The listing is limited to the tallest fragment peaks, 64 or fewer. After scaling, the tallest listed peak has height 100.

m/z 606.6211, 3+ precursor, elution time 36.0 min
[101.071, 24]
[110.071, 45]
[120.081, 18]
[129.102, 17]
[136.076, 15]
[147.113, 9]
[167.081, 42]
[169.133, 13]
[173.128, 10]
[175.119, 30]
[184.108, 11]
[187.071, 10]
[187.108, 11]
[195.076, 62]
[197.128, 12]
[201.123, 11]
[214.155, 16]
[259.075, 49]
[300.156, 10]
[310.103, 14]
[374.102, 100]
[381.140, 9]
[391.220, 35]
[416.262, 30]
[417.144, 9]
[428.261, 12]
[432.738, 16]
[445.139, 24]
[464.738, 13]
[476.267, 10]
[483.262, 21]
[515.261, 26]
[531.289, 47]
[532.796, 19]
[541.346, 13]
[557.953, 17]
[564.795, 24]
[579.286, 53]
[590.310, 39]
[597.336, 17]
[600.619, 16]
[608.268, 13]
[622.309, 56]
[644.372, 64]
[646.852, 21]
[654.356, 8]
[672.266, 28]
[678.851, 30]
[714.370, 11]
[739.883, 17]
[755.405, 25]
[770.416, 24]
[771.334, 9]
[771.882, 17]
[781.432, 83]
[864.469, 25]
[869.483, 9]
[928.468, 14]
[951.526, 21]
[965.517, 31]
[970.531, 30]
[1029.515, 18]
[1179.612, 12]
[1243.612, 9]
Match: QM[+15.9949]DAIDVTM[+15.9949]HLDQLR
Assignment confidence: 0.99
Alternatives: -
Modified residues: oxidation on M2 and oxidation on M9 | Formula: C74H124N22O27S2 | Monoisotopic mass: 1816.8448 Da | Error: -1.8 ppm | Intensity explained: 67% | Bonds covered: 12 of 14 | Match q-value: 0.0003 | Protein: Apolipoprotein B-100 (Apob, E9Q414) | Position in protein: 2287-2301 | Organism: Mus musculus | Observed mass: 1816.841 Da | Residues the ladder does not order: Q1-M2, Q13-L14
Marked peaks:
[101.071, 24] "a1"
[110.071, 45] "imm(H)"
[120.081, 18] "unassigned"
[129.102, 17] "unassigned"
[136.076, 15] "unassigned"
[147.113, 9] "unassigned"
[167.081, 42] "unassigned"
[169.133, 13] "unassigned"
[173.128, 10] "VT-CO internal"
[175.119, 30] "y1"
[184.108, 11] "unassigned"
[187.071, 10] "DA internal"
[187.108, 11] "unassigned"
[195.076, 62] "unassigned"
[197.128, 12] "unassigned"
[201.123, 11] "VT internal"
[214.155, 16] "unassigned"
[259.075, 49] "b2-NH3"
[300.156, 10] "DAI internal"
[310.103, 14] "unassigned"
[374.102, 100] "b3-NH3"
[381.140, 9] "unassigned"
[391.220, 35] "y6^2+"
[416.262, 30] "y3"
[417.144, 9] "unassigned"
[428.261, 12] "unassigned"
[432.738, 16] "y7-CH4SO^2+"
[445.139, 24] "b4-NH3"
[464.738, 13] "y7^2+"
[476.267, 10] "unassigned"
[483.262, 21] "y8-CH4SO^2+"
[515.261, 26] "y8^2+"
[531.289, 47] "y4"
[532.796, 19] "y9-CH4SO^2+"
[541.346, 13] "unassigned"
[557.953, 17] "unassigned"
[564.795, 24] "y9^2+"
[579.286, 53] "unassigned"
[590.310, 39] "y10-CH4SO^2+"
[597.336, 17] "unassigned"
[600.619, 16] "precursor-H2O^3+"
[608.268, 13] "unassigned"
[622.309, 56] "y10^2+"
[644.372, 64] "y5"
[646.852, 21] "y11-CH4SO^2+"
[654.356, 8] "unassigned"
[672.266, 28] "b6-H2O"
[678.851, 30] "y11^2+"
[714.370, 11] "y12^2+"
[739.883, 17] "y13-CH4SO^2+"
[755.405, 25] "unassigned"
[770.416, 24] "unassigned"
[771.334, 9] "b7-H2O"
[771.882, 17] "y13^2+"
[781.432, 83] "y6"
[864.469, 25] "y7-CH4SO"
[869.483, 9] "unassigned"
[928.468, 14] "y7"
[951.526, 21] "unassigned"
[965.517, 31] "y8-CH4SO"
[970.531, 30] "unassigned"
[1029.515, 18] "y8"
[1179.612, 12] "y10-CH4SO"
[1243.612, 9] "y10"

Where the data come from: Species: Mus musculus. Aged female mice were fed a high-fat diet with angiotensin II infusion to model HFpEF, then treated with semaglutide, vehicle or pair feeding, and compared with chow controls. Left ventricle and plasma proteomes were measured. Sample conditions: material: blood plasma. Digestion protease: trypsin. Fragmentation by HCD.